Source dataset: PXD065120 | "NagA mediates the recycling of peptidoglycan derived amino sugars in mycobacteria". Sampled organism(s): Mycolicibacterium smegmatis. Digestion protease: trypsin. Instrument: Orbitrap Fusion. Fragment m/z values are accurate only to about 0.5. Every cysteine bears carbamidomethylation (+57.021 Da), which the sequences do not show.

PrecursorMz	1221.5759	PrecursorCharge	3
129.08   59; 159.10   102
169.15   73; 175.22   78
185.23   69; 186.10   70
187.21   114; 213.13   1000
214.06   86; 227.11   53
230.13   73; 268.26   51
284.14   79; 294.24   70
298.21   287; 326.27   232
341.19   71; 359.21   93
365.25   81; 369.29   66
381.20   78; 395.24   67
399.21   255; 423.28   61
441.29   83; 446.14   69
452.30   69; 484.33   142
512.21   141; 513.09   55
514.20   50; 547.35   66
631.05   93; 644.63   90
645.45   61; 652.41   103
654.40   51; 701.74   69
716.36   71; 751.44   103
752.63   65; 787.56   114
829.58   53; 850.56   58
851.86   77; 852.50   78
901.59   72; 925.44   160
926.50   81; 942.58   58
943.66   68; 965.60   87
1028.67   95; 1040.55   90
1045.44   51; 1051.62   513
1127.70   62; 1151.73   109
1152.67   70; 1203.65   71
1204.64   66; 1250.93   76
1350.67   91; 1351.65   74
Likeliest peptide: DAPDIPPVASTVVVDADHLGDEVFYDSSGFTSPSR - 90%
Elemental formula: C161H240N40O58; Calculated mass: 3661.7060 Da; Explained intensity: 41%; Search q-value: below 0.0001; Protein match: Prolyl oligopeptidase family protein (MSMEG_0899, A0QQW4); Location: 352-386; Species: Mycolicibacterium smegmatis; Neutral mass: 3661.706 Da
Labelled peaks: a2 = 159.10, b2-H2O = 169.15, y1 = 175.22, b2 = 187.21, b3 = 284.14, y3-H2O = 341.19, y3 = 359.21, b4-H2O = 381.20, b4 = 399.21, y4 = 446.14, a5 = 484.33, b5 = 512.21, b5 iso1 = 513.09, y5 = 547.35, y7 = 751.44, y7 iso1 = 752.63, y9 = 925.44, y9 iso1 = 926.50, y10 = 1040.55, y30^3 = 1051.62, y21^2 = 1151.73, y11 = 1203.65, y11 iso1 = 1204.64, y12 = 1350.67, y12 iso1 = 1351.65